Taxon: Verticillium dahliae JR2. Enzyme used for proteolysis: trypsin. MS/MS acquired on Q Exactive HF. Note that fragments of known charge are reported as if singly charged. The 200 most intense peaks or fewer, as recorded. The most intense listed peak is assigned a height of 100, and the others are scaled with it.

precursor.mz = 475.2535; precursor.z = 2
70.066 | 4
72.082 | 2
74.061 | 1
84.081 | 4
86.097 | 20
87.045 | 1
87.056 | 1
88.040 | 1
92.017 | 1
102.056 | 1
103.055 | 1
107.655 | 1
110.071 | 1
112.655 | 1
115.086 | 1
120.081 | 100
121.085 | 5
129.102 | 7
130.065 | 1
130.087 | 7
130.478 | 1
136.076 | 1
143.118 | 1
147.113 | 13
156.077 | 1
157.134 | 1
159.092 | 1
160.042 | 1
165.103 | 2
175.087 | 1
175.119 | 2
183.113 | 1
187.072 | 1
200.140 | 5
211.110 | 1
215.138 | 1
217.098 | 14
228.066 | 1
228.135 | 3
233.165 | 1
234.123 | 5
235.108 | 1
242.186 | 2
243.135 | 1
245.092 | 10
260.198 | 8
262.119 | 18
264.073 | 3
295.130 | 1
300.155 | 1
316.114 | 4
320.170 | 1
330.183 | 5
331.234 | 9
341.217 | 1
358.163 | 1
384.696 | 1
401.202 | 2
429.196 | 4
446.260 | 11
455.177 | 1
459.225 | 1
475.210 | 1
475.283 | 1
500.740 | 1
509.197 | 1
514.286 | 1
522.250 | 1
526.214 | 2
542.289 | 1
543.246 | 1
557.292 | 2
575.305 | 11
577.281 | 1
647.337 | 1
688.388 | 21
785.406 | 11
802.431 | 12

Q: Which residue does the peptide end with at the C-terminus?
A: Lysine (K).

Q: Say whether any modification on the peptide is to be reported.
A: No modifications to list.

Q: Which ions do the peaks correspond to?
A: 147.11 -> y(1)+ | 260.20 -> y(2)+ | 331.23 -> y(3)+ | 446.26 -> y(4)+ | 575.31 -> y(5)+ | 688.39 -> y(6)+ | 802.43 -> y(7)+ | 262.12 -> b(2)+ | 129.10 -> y(1)-H2O+ | 130.09 -> y(1)-NH3+ | 242.19 -> y(2)-H2O+ | 557.29 -> y(5)-H2O+ | 785.41 -> y(7)-NH3+ | 245.09 -> b(2)-NH3+ | 234.12 -> a(2)+ | 187.07 -> internal-DA | 200.14 -> internal-NL-CO | 215.14 -> internal-LE-CO | 228.14 -> internal-NL | 243.14 -> internal-LE | 300.16 -> internal-DAL | 316.11 -> internal-EDA | 358.16 -> internal-LED | 429.20 -> internal-LEDA | 84.08 -> Imm-K-NH3 | 86.10 -> Imm-L/I | 87.06 -> Imm-N | 88.04 -> Imm-D | 102.06 -> Imm-E | 120.08 -> Imm-F | 121.09 -> Imm-F isotope

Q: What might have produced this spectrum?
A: FNLEDALK (0.99)

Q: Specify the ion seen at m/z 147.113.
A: m/z: 147.113 | Ion: y(1)+ | Description: the last residue (K), charge 1+

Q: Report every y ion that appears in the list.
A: y1, y2, y3, y4, y5, y6 and y7.

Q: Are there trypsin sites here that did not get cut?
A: No.